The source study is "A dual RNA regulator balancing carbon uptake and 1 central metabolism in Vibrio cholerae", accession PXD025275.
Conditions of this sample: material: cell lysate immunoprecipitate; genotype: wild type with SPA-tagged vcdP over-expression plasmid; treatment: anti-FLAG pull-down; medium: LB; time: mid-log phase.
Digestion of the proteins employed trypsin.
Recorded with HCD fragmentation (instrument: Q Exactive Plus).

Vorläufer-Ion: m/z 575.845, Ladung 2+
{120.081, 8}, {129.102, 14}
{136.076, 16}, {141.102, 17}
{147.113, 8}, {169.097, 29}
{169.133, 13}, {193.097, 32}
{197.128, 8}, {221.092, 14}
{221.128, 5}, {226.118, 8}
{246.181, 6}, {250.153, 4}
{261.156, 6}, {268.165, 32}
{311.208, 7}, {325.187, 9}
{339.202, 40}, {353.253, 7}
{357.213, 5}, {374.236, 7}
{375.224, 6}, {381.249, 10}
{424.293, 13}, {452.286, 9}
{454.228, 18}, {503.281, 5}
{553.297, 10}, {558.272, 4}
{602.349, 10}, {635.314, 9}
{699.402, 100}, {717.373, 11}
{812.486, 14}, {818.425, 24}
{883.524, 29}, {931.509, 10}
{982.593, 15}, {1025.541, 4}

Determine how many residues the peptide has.
Residues: 12.

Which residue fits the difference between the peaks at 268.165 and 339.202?
Subtraction gives 71.037, which matches the residue mass of alanine (A) (71.037).

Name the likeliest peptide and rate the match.
APVAIPAGVEVK (confidence 99%)

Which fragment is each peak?
y1 147.113 | y2 246.181 | y3 375.224 | y6 602.349 | y7 699.402 | y8 812.486 | y9 883.524 | y10 982.593 | b2 169.097 | b3 268.165 | b4 339.202 | b5 452.286 | y1-H2O 129.102 | y3-H2O 357.213 | b3-H2O 250.153 | a2 141.102 | a4 311.208 | a5 424.293 | int(PV-CO) 169.133 | int(PV) 197.128 | int(PAG) 226.118 | int(PAGV) 325.187 | int(PVAI) 381.249 | int(PAGVE) 454.228 | int(PAGVEV) 553.297

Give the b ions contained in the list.
b2, b3, b4 and b5.

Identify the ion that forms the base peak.
The peak at m/z 699.402 comes from y7, that is, the last 7 residues (PAGVEVK), charge 1+.

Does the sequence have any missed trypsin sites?
Missed sites: 0.